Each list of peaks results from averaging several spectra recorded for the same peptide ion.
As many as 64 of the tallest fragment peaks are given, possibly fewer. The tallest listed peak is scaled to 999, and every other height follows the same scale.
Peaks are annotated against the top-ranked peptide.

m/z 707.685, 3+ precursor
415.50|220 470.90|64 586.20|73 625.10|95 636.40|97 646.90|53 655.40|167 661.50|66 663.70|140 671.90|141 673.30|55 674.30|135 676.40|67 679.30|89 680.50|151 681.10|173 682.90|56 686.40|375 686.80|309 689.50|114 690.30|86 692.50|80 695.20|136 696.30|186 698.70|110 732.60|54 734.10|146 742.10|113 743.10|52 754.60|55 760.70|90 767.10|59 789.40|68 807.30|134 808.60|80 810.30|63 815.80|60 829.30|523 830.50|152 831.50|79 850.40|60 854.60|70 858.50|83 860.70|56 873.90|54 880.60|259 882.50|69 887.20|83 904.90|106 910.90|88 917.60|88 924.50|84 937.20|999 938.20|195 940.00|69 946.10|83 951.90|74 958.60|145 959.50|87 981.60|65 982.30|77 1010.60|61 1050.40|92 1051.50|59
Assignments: 625.10 -> y16+++, 646.90 -> b11++, 679.30 -> b6, 686.40 -> b12-H2O++, 695.20 -> b12++, 807.30 -> y14++, 829.30 -> y7, 880.60 -> y15++, 937.20 -> b8 or y16++, 1010.60 -> y17++, 1050.40 -> b9, 1051.50 -> b9 M+1
Best candidate: TM(+15.99)LM(+15.99)GLEELLEPGFHFPK
Confidence: near certain, 99%
PTMs: oxidation on M2 and oxidation on M4 | Backbone bonds with an ion: 8 of 17 | Source protein: Abhydrolase domain-containing protein C57A10.08c (SPAC57A10.08c, P87056) | Position in protein: 281-298 | Taxon: Schizosaccharomyces pombe

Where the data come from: Sample: Schizosaccharomyces pombe. Fragmentation type: CID. The fragment scans are low resolution (about ±0.5 m/z).